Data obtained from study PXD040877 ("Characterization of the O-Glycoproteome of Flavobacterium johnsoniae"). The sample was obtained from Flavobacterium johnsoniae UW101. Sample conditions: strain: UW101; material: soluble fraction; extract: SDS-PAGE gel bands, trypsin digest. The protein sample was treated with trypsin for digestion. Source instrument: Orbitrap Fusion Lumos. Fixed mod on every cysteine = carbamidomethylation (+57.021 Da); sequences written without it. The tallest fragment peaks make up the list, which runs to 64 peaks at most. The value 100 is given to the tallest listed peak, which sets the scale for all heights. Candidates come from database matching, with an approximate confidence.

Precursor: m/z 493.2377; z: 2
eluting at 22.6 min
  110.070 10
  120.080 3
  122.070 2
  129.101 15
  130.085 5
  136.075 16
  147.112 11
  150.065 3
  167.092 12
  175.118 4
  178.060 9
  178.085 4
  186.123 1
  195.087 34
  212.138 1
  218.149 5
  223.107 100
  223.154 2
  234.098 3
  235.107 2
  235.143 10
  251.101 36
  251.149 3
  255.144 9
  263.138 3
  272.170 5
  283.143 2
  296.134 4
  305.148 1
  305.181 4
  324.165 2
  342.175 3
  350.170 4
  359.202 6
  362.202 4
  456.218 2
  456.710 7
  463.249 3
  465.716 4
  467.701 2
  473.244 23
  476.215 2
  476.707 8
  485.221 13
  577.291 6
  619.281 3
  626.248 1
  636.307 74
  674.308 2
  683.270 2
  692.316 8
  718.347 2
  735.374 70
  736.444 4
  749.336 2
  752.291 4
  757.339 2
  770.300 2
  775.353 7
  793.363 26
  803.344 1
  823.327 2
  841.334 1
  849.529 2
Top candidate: SYVYNSPR 0.99
Mods: none | Monoisotopic mass: 984.4665 Da | Precursor mass error: -5.7 ppm | Share of listed intensity explained: 59% | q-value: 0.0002 | Taxon: Flavobacterium johnsoniae
Fragment matches:
  110.070 10 (?)
  120.080 3 (?)
  122.070 2 (?)
  129.101 15 (?)
  130.085 5 (?)
  136.075 16 (immonium Y)
  147.112 11 (?)
  150.065 3 (?)
  167.092 12 (?)
  175.118 4 (y1+)
  178.060 9 (?)
  178.085 4 (?)
  186.123 1 (?)
  195.087 34 (?)
  212.138 1 (?)
  218.149 5 (?)
  223.107 100 (a2+)
  223.154 2 (?)
  234.098 3 (?)
  235.107 2 (?)
  235.143 10 (int YV-CO)
  251.101 36 (b2+)
  251.149 3 (?)
  255.144 9 (y2-NH3+)
  263.138 3 (int YV)
  272.170 5 (y2+)
  283.143 2 (?)
  296.134 4 (?)
  305.148 1 (?)
  305.181 4 (?)
  324.165 2 (?)
  342.175 3 (y3-NH3+)
  350.170 4 (b3+)
  359.202 6 (y3+)
  362.202 4 (?)
  456.218 2 (y4-NH3+)
  456.710 7 (?)
  463.249 3 (?)
  465.716 4 (?)
  467.701 2 (?)
  473.244 23 (y4+)
  476.215 2 (?)
  476.707 8 (?)
  485.221 13 (?)
  577.291 6 (?)
  619.281 3 (y5-NH3+)
  626.248 1 (?)
  636.307 74 (y5+)
  674.308 2 (?)
  683.270 2 (?)
  692.316 8 (?)
  718.347 2 (y6-NH3+)
  735.374 70 (y6+)
  736.444 4 (?)
  749.336 2 (?)
  752.291 4 (?)
  757.339 2 (?)
  770.300 2 (?)
  775.353 7 (?)
  793.363 26 (?)
  803.344 1 (?)
  823.327 2 (?)
  841.334 1 (?)
  849.529 2 (?)